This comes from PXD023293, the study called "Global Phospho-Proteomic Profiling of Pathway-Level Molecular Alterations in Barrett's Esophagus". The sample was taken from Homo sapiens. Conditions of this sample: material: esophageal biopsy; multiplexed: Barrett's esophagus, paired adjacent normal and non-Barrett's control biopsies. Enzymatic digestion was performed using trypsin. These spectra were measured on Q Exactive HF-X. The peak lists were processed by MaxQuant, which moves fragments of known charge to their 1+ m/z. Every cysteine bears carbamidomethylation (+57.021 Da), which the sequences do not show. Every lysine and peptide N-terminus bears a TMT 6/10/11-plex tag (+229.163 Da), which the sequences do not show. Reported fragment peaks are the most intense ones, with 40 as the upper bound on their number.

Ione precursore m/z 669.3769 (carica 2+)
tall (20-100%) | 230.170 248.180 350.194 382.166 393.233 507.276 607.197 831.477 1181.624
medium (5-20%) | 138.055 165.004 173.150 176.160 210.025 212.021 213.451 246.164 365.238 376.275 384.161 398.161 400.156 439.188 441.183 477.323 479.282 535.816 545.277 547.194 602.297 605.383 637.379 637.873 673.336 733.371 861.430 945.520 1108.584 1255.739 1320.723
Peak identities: 230.170 -> whole tag, 365.238 -> a1+, 376.275 -> y1+, 393.233 -> b1+, 477.323 -> y2+, 479.282 -> a2+, 507.276 -> b2+, 605.383 -> y3+, 733.371 -> b4+, 831.477 -> y5+, 861.430 -> b5+, 945.520 -> y6+
Rank 1: YNPEQTK
P(correct): 99%
Elemental formula: C54[13C]8H98N12[15N]2O18
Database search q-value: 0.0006
Source protein: 1-acyl-sn-glycerol-3-phosphate acyltransferase epsilon (AGPAT5, Q9NUQ2)
Stretches of unproven order: P3-E4